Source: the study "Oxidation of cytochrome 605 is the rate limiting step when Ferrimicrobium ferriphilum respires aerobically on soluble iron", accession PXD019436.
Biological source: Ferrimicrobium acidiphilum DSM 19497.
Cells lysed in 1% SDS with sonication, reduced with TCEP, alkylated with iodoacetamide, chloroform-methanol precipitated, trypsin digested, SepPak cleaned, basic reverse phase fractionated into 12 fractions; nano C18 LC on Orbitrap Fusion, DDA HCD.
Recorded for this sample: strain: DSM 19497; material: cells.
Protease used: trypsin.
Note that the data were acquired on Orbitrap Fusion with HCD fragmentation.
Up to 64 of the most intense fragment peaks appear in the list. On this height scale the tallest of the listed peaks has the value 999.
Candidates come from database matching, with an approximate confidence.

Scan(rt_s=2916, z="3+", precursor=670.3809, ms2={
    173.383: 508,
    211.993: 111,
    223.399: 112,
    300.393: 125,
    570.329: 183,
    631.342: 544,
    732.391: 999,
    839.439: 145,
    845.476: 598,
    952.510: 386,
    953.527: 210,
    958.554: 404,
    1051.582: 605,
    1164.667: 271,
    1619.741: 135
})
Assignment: LGSALQPGDLVLLTGELGAGK
Assignment confidence: 90%
PTMs: none; Theoretical neutral mass: 2008.1205 Da; Precursor error: +0.2 ppm; Intensity explained: 75%; Bonds covered: 6 of 20; Source protein: tRNA threonylcarbamoyladenosine biosynthesis protein TsaE (tsaE, A0A0D8FX79); Position in protein: 18-38; Observed mass: 2008.121 Da
Fragment matches: y8 732.391, b11 1051.582, y9 845.476, y7 631.342, y10 958.554, b10 952.510, b12 1164.667, b6 570.329